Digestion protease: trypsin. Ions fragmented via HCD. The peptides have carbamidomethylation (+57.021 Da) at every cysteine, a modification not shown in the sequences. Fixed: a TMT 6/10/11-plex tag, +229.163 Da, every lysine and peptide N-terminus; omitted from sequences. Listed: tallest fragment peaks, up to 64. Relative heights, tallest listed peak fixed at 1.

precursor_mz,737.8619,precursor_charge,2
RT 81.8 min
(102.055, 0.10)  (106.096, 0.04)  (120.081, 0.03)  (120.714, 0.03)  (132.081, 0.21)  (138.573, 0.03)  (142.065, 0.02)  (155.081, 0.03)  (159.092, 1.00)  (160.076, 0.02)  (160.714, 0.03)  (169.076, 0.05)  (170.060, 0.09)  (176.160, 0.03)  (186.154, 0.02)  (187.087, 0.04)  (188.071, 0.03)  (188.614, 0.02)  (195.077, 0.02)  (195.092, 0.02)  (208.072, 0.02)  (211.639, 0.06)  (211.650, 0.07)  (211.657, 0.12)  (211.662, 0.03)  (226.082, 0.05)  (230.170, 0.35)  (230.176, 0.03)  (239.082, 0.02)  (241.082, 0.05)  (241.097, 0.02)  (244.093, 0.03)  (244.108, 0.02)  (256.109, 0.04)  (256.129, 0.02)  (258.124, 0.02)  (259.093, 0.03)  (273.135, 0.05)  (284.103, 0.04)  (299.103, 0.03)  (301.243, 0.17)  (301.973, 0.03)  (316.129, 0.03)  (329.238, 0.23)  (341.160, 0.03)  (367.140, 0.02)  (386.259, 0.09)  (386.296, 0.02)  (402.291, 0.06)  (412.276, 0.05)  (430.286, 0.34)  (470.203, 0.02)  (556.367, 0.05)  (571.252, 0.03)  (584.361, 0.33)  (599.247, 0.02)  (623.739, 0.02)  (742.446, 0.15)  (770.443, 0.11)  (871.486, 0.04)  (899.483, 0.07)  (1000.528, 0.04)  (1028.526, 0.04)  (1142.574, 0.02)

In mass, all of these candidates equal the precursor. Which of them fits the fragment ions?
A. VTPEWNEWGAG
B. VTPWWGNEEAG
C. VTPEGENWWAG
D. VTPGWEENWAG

VTPGWEENWAG (D).

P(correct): 99%
What each peak is:
ion	m/z
b1	329.238
b2	430.286
b4	584.361
b5	770.443
b6	899.483
b7	1028.526
b8	1142.574
b2-H2O	412.276
a1	301.243
a2	402.291
a4	556.367
a5	742.446
a6	871.486
a7	1000.528
internal-PG	155.081
internal-EN-H2O	226.082
internal-EE-H2O	241.082
internal-EN	244.093
internal-GW	244.108
internal-TPG	256.129
internal-WA	258.124
internal-EE	259.093
internal-WE	316.129
internal-PGW	341.160
internal-PGWE	470.203
internal-PGWEE	599.247
imm E	102.055
imm W	159.092
intact tag	230.170